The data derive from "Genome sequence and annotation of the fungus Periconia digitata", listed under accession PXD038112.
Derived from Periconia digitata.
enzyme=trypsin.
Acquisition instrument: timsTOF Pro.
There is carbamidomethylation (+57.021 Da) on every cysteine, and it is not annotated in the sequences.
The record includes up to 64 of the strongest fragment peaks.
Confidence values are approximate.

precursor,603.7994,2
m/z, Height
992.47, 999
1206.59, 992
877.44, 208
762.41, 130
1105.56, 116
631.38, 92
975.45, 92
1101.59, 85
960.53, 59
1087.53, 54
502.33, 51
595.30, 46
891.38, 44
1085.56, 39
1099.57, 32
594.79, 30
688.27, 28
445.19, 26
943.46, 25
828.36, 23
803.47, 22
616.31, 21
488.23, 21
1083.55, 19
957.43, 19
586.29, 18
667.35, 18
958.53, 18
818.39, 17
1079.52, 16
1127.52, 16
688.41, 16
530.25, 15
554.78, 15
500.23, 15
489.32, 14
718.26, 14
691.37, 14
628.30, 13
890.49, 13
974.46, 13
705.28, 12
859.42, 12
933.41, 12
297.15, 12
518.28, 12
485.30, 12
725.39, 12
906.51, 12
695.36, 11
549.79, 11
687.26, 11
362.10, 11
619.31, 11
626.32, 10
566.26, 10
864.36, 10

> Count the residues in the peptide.
Peptide length = 10 residues.

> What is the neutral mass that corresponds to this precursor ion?
A neutral mass of 1205.584 Da follows from (m/z − 1.00728) × 2.

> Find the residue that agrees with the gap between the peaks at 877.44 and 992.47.
Gap of 115.03 observed, consistent with residue mass 115.03 for aspartate (D).

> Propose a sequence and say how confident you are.
  TLDDMELNKK, 0.99

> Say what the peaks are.
b(4) at 445.19, y(4)-NH3 at 485.30, y(8)-NH3(2+) at 488.23, y(4) at 502.33, parent-H2O(2+) at 594.79, parent-NH3(2+) at 595.30, y(5) at 631.38, b(6)-H2O at 687.26, b(6) at 705.28, y(6) at 762.41, y(7)-H2O at 859.42, y(7) at 877.44, y(8)-H2O at 974.46, y(8)-NH3 at 975.45, y(8) at 992.47, y(9)-H2O at 1087.53, y(9) at 1105.56, parent at 1206.59

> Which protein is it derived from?
Eukaryotic translation initiation factor 3 subunit L (PDIGIT_LOCUS13598, A0A9W4USP4), residues 209 to 218.